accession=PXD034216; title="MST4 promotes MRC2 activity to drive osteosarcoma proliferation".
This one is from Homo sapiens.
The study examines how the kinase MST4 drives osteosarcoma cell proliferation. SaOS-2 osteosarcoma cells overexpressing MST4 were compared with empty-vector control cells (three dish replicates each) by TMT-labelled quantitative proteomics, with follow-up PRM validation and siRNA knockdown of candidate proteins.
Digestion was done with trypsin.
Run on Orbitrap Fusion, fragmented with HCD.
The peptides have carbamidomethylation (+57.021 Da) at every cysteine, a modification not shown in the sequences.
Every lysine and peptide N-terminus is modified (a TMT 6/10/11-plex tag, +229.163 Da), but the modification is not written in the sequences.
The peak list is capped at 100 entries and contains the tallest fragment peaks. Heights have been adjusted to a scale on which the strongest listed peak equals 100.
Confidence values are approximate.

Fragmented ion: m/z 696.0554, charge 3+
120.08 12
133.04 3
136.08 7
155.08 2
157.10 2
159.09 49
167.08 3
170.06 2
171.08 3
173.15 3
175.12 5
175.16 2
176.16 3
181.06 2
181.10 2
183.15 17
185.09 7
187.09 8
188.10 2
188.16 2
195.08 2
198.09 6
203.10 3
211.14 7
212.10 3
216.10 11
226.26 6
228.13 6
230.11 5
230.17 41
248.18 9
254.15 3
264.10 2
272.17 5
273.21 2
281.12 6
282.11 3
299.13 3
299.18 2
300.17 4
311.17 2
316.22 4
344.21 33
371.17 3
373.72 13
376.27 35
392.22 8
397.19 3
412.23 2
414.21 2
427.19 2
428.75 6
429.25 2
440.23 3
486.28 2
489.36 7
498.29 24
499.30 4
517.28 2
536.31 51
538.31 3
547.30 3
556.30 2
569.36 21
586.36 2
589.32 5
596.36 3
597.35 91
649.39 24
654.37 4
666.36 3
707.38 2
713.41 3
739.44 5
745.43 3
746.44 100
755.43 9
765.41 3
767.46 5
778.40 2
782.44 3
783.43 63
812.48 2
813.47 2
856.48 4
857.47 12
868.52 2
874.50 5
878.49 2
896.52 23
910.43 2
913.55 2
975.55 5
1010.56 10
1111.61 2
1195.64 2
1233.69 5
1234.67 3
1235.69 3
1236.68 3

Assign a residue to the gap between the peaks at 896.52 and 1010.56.
The residue mass of asparagine (N) is 114.04, which matches the gap of 114.04.

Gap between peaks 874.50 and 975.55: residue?
A gap of 101.05 fits threonine (T), residue mass 101.05.

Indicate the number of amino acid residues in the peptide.
14 amino acid residues.

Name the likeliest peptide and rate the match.
NPGVWLNTTQPLCK (firm)

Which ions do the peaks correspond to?
133.04,immonium C(cam)
155.08,internal-PG
157.10,internal-GV
159.09,immonium W
183.15,internal-PL-CO
185.09,internal-TT-H2O
188.10,internal-NT-CO
198.09,internal-NT-H2O
203.10,internal-TT
211.14,internal-PL
212.10,internal-TQ-H2O
216.10,internal-NT
228.13,internal-LN
230.11,internal-TQ
230.17,cleaved tag
254.15,internal-PGV
272.17,internal-WL-CO
300.17,internal-WL
316.22,a1
344.21,b1
371.17,internal-PLC
373.72,y4++
376.27,y1
414.21,internal-WLN
440.23,internal-PGVW
498.29,b3
536.31,y2
569.36,a4
597.35,b4
649.39,y3
746.44,y4
755.43,a5
783.43,b5
857.47,y5-NH3
868.52,a6
874.50,y5
896.52,b6
975.55,y6
1010.56,b7
1111.61,b8